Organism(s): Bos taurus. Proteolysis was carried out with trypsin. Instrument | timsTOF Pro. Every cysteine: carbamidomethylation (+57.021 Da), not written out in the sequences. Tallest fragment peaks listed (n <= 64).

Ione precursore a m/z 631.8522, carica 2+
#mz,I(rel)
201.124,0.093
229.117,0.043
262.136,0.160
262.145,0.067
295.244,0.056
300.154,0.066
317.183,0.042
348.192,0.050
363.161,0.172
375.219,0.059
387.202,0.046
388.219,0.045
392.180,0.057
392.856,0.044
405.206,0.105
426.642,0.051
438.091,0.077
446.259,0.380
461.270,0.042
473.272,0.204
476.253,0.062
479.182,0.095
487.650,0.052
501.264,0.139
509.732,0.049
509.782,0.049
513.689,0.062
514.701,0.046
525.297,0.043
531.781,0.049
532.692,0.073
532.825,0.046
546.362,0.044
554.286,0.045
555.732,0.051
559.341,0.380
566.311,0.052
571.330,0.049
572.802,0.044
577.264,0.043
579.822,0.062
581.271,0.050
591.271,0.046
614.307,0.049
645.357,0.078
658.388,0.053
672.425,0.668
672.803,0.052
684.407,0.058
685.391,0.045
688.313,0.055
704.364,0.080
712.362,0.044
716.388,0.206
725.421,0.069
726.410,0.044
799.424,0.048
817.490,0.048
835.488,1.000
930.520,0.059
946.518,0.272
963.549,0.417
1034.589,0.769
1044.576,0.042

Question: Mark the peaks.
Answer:
262.136: y2
375.219: y3
446.259: y4
559.341: y5
672.425: y6
835.488: y7
963.549: y8
1034.589: y9
229.117: b2
300.154: b3
591.271: b5
704.364: b6
817.490: y7-H2O
946.518: y8-NH3
473.272: y8-H2O++
799.424: b7-H2O
201.124: a2
363.161: int. AQY

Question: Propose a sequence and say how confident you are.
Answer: DLAQYLLALDK, near certain

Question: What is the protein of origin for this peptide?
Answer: 3-galactosyl-N-acetylglucosaminide 4-alpha-L-fucosyltransferase FUT3 (FUT3, Q11126), residues 305 to 315 (shared; other genes: 3).